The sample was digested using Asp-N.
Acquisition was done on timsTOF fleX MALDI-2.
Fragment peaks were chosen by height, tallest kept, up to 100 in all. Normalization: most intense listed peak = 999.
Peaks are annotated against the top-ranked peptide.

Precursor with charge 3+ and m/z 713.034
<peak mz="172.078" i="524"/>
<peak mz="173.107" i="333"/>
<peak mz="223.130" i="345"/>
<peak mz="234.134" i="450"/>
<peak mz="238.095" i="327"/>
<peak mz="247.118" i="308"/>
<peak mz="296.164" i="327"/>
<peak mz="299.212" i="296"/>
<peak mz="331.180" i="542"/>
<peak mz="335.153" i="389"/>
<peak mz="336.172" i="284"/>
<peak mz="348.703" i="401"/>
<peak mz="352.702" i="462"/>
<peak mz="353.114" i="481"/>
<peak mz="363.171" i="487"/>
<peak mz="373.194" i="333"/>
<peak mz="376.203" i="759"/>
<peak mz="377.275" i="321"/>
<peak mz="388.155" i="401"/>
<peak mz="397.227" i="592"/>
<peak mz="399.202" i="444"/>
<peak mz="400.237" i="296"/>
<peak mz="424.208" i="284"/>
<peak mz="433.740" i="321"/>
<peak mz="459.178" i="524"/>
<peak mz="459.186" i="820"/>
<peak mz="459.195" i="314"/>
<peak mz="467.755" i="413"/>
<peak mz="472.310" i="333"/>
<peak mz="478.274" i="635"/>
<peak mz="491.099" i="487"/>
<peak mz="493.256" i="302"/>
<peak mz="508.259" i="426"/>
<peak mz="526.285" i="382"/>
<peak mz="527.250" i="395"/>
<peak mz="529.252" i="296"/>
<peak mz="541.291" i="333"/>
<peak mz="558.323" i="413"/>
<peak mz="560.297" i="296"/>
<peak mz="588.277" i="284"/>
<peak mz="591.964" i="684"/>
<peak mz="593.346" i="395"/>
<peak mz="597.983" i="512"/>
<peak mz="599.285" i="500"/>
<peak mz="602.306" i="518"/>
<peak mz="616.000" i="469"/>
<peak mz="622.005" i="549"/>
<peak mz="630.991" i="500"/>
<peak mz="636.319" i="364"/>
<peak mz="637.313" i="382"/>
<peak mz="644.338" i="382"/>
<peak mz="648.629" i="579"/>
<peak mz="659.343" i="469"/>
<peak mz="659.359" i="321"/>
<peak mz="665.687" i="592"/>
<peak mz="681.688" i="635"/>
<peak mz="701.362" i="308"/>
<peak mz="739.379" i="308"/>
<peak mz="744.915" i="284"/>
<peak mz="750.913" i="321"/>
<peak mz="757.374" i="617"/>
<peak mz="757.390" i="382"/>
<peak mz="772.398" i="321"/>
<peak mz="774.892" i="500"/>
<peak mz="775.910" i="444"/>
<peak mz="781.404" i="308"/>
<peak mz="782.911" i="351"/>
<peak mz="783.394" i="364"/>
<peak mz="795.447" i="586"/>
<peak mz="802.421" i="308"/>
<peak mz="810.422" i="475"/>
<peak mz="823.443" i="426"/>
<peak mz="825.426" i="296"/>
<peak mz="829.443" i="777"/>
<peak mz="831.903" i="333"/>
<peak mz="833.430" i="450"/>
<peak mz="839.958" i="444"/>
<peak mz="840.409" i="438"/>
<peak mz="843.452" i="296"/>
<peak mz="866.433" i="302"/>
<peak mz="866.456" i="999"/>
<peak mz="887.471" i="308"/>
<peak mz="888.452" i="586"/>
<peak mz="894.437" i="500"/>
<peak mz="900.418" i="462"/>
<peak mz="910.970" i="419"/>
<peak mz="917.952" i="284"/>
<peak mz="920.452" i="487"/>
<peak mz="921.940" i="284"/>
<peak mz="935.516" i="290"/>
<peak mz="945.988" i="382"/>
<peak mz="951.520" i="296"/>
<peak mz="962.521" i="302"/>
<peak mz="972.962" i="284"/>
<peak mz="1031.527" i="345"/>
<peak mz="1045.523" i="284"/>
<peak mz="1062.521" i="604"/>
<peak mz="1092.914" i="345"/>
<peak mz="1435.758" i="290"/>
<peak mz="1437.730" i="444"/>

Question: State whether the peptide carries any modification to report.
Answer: Yes, namely acetylation on the N-terminus.

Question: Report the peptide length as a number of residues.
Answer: It has 21 residues.

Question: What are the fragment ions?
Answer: y14 = 1437.730 | y15^2+ +I = 775.910 | y16^2+ +K = 839.958 | y18^3+ +NA = 622.005 | b5 = 459.186 | b8 +KIG = 757.390 | b9 +H = 894.437 | b11 +PA = 1062.521 | b13^2+ +PN = 637.313 | b15^2+ +FK = 774.892 | b16^2+ +A = 810.422 | b19^2+ +TAV = 945.988 | y4-18 = 399.202 | y17-18^2+ = 866.456 | b8-18 = 739.379 | b11-17 = 1045.523 | b18-18^2+ = 887.471

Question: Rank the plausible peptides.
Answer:
  (+42.01)-SSGNAKIGHPAPNFKATAVMP (98%)